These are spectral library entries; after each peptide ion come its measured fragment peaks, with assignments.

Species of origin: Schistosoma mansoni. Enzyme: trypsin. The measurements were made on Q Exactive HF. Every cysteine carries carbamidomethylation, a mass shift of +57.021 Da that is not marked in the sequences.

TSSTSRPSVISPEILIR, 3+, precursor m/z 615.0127
129.1011 16
136.0753 12
141.1017 9
143.0814 6
143.1177 5
147.1126 8
157.0965 6
159.0916 6
161.0913 17 a2+
175.1187 28 y1+
185.0910 6
185.1646 8
189.0867 12 b2+
197.1293 7
197.9871 8
197.9936 11
198.0042 22
199.1797 10
215.1384 6
225.1229 7
227.1021 8
227.1752 6
229.1179 6
242.1487 9
244.1653 6
288.2025 25 y2+
291.0490 5
302.3867 7
313.0275 6
383.0823 7
392.8800 6
401.2879 15 y3+
403.0614 6
403.1112 10
409.2061 7
425.4927 6
514.3704 33 y4+
556.4788 9
564.9000 8
605.7670 11
613.3287 10
650.3404 10
671.1178 7
740.4648 78 y6+
746.3951 16
827.4966 37 y7+
828.2428 9
836.6539 8
859.4794 10
865.1882 8
875.4640 14
903.4510 10 b9+
926.5515 11
929.5040 58
940.5821 17 y8+
988.5237 59
1055.5833 11
1130.5747 10
1195.5222 12
1224.7354 13
1612.4443 28
1612.6987 13
1654.9402 100 y15+
1873.3517 13
Reliability: confident

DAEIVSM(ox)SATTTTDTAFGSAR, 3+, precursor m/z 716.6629
154.0497 3
158.0924 4 y1-NH3+
159.0759 51 a2+
171.0762 4
175.1185 21 y1+
185.0917 4 int(TT-H2O)
185.1282 4
185.1640 3
187.0709 58 b2+
197.1282 7
199.1803 6
203.1027 4 int(TT)
215.1388 7
228.1785 4
235.0740 12 int(SM(ox))
288.1184 4 a3+
300.1183 4
316.1133 100 b3+
322.1060 4 int(SM(ox)S)
375.1328 4
390.2086 37 y4+
393.1425 4 int(SM(ox)SA)
396.6107 19
429.1967 37 b4+
453.3417 5
475.2902 6
537.2765 74 y5+
560.9644 3
575.2509 4
608.3136 51 y6+
619.3080 7
639.3563 75
641.4854 4
678.2806 4
709.3607 75 y7+
732.2953 4
738.4239 8
774.5175 4
821.2120 3
824.3884 60 y8+
839.4695 10
880.4249 5
907.4305 6 y9-H2O+
922.4998 5
925.4344 55 y9+
986.5157 5
990.4640 9
1008.4721 5 y10-H2O+
1026.4860 35 y10+
1037.5259 4
1047.4995 8
1091.5159 7
1092.5107 23
1127.5264 34 y11+
1136.7463 5
1192.5530 22
1196.6626 5
1228.5747 47 y12+
1342.6047 6
1368.6401 7 y14-H2O+
1386.6421 6 y14+
1397.6047 6
1586.4664 58
1949.8167 6
Reliability: confident

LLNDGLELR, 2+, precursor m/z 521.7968
80.7373 4
80.7408 2
84.0445 6 immonium E-H2O
84.0809 7
86.0968 100 immonium L/I
87.0554 3 immonium N
90.0550 3
100.8107 4
100.8156 3
102.0549 3 immonium E
110.0714 3
120.0807 10
129.1020 7
136.0753 4
147.1126 4
157.0971 15
169.1331 2
173.1284 3
175.1188 4 y1+
177.0865 17
185.0917 37
186.0869 5
187.0716 4
197.1282 5
198.1106 15
199.1802 27 a2+
201.1229 4
214.1177 12
227.1743 4 b2+
256.1288 9
274.1389 86
285.1558 3
288.2026 9 y2+
297.1554 2
299.0615 5
300.1547 4 int(GLE)
312.1531 3
355.1249 4
372.1512 13
382.2097 6
403.0128 2
417.2461 3 y3+
426.1988 3
453.2440 5
454.1918 2
468.2097 4
485.2354 3
499.3000 2
525.8033 3
540.2396 5
586.4576 3
587.3503 23 y5+
601.1096 4
621.9459 3
636.3016 5
653.3214 4
702.3785 7 y6+
709.3625 3
799.3934 5 y7-NH3+
816.4208 41 y7+
929.5063 6 y8+
952.5216 3
1004.4584 4
1033.5205 4
Reliability: confident